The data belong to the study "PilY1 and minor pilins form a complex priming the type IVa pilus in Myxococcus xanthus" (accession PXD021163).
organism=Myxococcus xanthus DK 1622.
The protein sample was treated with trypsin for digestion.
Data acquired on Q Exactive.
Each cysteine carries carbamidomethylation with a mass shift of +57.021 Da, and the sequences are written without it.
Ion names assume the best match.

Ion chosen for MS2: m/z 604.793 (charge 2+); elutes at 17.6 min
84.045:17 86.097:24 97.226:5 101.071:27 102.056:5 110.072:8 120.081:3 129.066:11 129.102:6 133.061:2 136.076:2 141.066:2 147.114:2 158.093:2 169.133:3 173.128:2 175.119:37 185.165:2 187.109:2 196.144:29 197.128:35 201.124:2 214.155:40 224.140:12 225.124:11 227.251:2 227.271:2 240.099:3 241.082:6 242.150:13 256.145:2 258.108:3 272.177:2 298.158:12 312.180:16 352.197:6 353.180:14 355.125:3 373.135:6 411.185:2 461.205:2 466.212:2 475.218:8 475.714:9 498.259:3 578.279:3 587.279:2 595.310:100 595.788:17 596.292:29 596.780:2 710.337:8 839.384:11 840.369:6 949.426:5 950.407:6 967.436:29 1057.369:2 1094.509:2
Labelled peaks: 175.12 is y1+; 312.18 is y2+; 498.26 is y3+; 595.31 is y4+; 298.16 is y4++; 710.34 is y5+; 839.38 is y6+; 967.44 is y7+; 242.15 is b2+; 158.09 is y1-NH3+; 578.28 is y4-NH3+; 411.19 is y6-H2O++; 949.43 is y7-H2O+; 950.41 is y7-NH3+; 475.22 is y7-H2O++; 475.71 is y7-NH3++; 224.14 is b2-H2O+; 225.12 is b2-NH3+; 352.20 is b3-H2O+; 353.18 is b3-NH3+; 101.07 is a1+; 214.16 is a2+; 595.79 is prec-H2O++; 596.29 is prec-NH3++; 240.10 is internal QE-H2O; 258.11 is internal QE; 355.13 is internal QED-H2O; 373.14 is internal QED; 84.05 is E-H2O immonium; 86.10 is L/I immonium; 102.06 is E immonium; 110.07 is H immonium
Candidate: QIQEDPWHR
Chance of being right: 99%
Other possibilities: n/a
Chemical formula: C53H77N17O16
Intensity explained: 78%
Backbone bonds with an ion: 7 of 8
Protein match: Small ribosomal subunit protein bS1 (rpsA, Q1D5U8)
Residues the ladder does not order: Q1-I2